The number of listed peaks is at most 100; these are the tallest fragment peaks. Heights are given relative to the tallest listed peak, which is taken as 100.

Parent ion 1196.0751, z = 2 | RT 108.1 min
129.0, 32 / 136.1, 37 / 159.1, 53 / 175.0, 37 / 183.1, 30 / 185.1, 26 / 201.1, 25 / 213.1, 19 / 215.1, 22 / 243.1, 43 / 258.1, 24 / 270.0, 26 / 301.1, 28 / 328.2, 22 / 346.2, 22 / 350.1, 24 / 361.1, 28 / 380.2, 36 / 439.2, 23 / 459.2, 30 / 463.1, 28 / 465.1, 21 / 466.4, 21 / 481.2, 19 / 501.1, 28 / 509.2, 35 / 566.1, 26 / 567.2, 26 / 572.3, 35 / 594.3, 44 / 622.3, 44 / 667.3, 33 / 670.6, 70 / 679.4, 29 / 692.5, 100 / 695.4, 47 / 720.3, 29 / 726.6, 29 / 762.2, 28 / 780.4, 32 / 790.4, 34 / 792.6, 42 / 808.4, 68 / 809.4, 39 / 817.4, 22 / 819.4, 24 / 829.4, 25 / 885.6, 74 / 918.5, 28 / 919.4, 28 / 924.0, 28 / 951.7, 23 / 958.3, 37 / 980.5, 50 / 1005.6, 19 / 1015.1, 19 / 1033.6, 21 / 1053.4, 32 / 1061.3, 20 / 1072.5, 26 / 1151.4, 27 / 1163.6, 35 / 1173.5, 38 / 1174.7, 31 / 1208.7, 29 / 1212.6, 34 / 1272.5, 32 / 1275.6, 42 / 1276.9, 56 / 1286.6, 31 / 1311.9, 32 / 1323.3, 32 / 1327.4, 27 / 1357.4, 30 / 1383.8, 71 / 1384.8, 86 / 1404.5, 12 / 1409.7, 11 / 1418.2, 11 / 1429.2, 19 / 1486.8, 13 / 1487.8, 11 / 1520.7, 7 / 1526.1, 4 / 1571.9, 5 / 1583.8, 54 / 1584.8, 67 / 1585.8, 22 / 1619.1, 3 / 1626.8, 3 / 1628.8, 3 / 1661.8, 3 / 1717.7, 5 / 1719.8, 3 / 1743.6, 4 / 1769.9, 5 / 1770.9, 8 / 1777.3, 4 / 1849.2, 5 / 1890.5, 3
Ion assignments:
mz,ion
175.0,y1 +R
361.1,y2 +W
720.3,y5 +ETE
819.4,y6 +V
918.5,y7 +V
1286.6,y11
1383.8,y12 +P
692.5,y12++
1486.8,y13 +C
1583.8,y14 +P
792.6,y14++
1769.9,y15 +W
885.6,y15++
243.1,b2 +IE
459.2,b4 +TD
622.3,b5 +Y
808.4,b6 +W
790.4,b6-H2O
215.1,a2
594.3,a5
780.4,a6
136.1,immonium Y
159.1,immonium W
809.4,b6 isotope
1487.8,y13 isotope
Candidate: IETDYWPCPPSLAVVETEWR
Estimated probability: 99%
Modified residues: none | Formula: C110H159N25O33S | Calculated monoisotopic mass: 2390.1253 Da | Error: +4.3 ppm | Share of listed intensity explained: 34% | Backbone bonds with an ion: 12 of 19 | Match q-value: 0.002 | From protein: Dematin (Dmtn, Q9WV69)

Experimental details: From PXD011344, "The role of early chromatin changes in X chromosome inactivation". Organism of origin: Mus musculus. Proteins were cut into peptides with trypsin. Fragment spectra were generated by HCD and measured on Orbitrap Fusion. Fragments were measured at unit resolution, so match them within 0.5 m/z.